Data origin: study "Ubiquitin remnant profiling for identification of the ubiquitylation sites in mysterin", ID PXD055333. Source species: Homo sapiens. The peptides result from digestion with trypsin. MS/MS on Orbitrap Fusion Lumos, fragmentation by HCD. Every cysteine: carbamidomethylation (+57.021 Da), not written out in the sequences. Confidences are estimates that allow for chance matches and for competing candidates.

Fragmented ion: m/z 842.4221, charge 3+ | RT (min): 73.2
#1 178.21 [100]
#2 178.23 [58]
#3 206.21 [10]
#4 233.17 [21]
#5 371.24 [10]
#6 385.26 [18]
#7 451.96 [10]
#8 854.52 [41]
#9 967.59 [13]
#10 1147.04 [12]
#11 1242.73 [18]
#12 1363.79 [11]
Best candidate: FLEENSSDPTYTSSLGGK(gg)IPIR
Conf.: 60%
Not ruled out: something unlisted (40%)
Interpreted peaks:
a2 233.17
y3 385.26
y7 854.52
y8 967.59
y11 1242.73